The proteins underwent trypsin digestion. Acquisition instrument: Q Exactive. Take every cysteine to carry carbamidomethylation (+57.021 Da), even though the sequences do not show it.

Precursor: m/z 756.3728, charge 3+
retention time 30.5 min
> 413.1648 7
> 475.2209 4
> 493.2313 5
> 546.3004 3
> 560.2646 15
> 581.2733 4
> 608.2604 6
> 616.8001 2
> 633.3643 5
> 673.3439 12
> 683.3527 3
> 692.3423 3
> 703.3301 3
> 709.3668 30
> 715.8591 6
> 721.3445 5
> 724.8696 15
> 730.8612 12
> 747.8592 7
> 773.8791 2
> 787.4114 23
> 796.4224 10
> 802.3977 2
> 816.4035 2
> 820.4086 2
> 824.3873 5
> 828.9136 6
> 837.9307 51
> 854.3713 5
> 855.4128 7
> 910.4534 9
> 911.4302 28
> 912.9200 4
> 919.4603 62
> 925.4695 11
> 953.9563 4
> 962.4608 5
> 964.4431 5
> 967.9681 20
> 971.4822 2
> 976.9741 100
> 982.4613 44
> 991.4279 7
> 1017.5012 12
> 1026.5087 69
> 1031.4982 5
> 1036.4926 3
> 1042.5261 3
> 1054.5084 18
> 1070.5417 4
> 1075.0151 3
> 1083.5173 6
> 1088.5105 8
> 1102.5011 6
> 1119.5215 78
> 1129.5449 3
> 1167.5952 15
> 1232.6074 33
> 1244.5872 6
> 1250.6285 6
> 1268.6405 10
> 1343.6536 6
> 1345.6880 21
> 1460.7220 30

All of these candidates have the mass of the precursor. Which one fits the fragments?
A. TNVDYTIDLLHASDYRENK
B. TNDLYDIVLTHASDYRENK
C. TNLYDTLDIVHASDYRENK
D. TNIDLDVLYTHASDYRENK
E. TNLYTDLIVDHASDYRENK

The answer is TNVDYTIDLLHASDYRENK, option A.

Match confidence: confident
Matched peaks: b4-NH3 (413.1648), internal-DYTI (493.2313), y4 (546.3004), y9^2 (560.2646), y10^2 (616.8001), y11^2 (673.3439), y5-NH3 (692.3423), y5 (709.3668), y12^2 (730.8612), y13^2 (787.4114), y6 (824.3873), y14^2 (837.9307), y15-H2O^2 (910.4534), y7 (911.4302), y15^2 (919.4603), y8-H2O (964.4431), y16-H2O^2 (967.9681), y16^2 (976.9741), y8 (982.4613), b9-H2O (1017.5012), y17^2 (1026.5087), y18-NH3^2 (1075.0151), y9-NH3 (1102.5011), y9 (1119.5215), y10 (1232.6074), y11 (1345.6880), y12 (1460.7220)
Likely also present: M(ox)PTLEEYGTNLTK, 2+, precursor 756.87. Ions: y7 (796.4224), y8 (925.4695), y9 (1054.5084), y10 (1167.5952), y11 (1268.6405)